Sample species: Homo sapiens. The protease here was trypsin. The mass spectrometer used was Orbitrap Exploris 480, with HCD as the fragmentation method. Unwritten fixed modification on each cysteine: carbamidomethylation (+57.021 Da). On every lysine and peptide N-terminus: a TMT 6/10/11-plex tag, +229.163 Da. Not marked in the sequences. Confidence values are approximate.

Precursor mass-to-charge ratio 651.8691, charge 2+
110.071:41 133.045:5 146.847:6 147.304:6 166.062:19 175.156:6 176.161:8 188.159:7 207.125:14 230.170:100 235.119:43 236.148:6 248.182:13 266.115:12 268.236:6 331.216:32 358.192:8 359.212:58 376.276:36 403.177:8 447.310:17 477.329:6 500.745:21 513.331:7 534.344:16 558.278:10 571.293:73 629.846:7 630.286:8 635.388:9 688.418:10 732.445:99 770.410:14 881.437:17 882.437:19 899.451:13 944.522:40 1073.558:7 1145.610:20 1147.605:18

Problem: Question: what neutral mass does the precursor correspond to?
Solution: 1301.724 Da. Working: subtract the proton mass 1.00728 from the m/z, then multiply by 2.

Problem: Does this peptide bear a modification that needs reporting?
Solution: No modifications to list.

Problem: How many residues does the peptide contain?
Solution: 8 residues.

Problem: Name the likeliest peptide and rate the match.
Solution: EPDPTGTK, probability 99%

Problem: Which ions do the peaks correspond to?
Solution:
y1: 376.276
y2: 477.329
y3: 534.344
y4: 635.388
y5: 732.445
y7: 944.522
b1: 359.212
b3: 571.293
a1: 331.216
tag ion: 230.170

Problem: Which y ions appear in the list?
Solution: y1, y2, y3, y4, y5 and y7.

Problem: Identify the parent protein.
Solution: Amyloid beta precursor like protein 2 (APLP2, Q06481), residues 71 to 78.

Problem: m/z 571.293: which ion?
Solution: m/z 571.293 represents b3, namely the first 3 residues (EPD), charge 1+.

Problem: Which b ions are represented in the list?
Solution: b1 and b3.